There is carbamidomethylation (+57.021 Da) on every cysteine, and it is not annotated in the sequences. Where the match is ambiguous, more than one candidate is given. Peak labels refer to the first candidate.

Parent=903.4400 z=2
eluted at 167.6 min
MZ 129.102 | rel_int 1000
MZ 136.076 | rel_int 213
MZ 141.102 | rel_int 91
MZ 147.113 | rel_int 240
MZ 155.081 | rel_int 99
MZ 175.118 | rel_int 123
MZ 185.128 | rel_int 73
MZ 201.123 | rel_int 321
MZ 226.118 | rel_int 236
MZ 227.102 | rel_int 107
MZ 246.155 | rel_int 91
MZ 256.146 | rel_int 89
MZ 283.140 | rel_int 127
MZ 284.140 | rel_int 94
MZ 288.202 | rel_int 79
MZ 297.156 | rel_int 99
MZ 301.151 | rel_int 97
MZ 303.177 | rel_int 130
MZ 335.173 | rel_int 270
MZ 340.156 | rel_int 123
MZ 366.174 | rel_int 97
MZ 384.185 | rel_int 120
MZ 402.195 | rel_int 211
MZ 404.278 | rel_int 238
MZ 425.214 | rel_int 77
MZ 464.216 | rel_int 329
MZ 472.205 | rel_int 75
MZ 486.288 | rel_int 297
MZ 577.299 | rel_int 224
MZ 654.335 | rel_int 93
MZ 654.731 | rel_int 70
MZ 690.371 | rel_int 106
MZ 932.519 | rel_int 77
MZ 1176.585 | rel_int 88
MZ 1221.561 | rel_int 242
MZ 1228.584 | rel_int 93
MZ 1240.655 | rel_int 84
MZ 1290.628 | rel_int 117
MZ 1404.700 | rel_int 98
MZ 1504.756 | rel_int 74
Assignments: {"147.113": "y1 +K", "335.173": "y3 +GM", "464.216": "y4 +E", "577.299": "y5 +I", "932.519": "y8 +LEI", "1176.585": "y10 +DE", "1290.628": "y11 +N", "1504.756": "y13 +TL", "301.151": "b3 +DGK", "402.195": "b4 +T", "1228.584": "b11", "129.102": "y1-H2O", "283.140": "b3-H2O", "384.185": "b4-H2O", "472.205": "int LNDE"}
Interpretation: DGKTLNDELEIIEGMK at M+1
Assignment confidence: moderate, 65%
Alternatives: DGKTLN(deam)DELEIIEGMK [very weak, 25%]
The extra dalton could be deamidation or an isotope peak.
Protein match: 60 kDa heat shock protein, mitochondrial (HSPD1, P10809)
Organism: Homo sapiens
Measured neutral mass: 1804.865 Da (M+1 peak)

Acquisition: Material from Homo sapiens was analysed. Conditions of this sample: material: colon mucosa biopsy (sigmoid); clinical group: ulcerative colitis (non-inflamed tissue); method: nanoLC C18, Q Exactive Plus, positive DDA, label-free. The protein sample was treated with trypsin for digestion. Fragmentation technique: HCD.